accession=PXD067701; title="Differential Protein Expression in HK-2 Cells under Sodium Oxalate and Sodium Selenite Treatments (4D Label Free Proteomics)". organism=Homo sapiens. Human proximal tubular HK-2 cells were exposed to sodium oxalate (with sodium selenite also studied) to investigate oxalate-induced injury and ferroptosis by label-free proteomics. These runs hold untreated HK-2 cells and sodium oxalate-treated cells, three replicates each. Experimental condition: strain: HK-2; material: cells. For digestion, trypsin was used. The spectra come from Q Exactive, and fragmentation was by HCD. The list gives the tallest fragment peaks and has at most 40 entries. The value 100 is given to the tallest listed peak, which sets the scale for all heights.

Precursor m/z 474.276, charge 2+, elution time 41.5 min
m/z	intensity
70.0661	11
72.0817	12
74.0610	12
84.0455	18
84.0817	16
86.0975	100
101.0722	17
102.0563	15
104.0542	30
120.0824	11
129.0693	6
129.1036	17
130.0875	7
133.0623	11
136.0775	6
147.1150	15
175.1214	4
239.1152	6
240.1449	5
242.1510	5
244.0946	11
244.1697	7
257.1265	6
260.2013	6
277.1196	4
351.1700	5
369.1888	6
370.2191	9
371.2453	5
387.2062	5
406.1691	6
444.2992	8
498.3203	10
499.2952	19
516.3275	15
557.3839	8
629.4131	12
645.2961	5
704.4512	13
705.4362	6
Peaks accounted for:
* 72.0817 = imm V
* 84.0455 = imm Q-NH3
* 86.0975 = imm L/I
* 101.0722 = imm Q
* 120.0824 = imm F
* 175.1214 = y1
* 244.0946 = b2
* 444.2992 = y4
* 557.3839 = y5
* 704.4512 = y6
Peptide candidates:
- DQFLVVAR (0.70)
- something unlisted (0.30)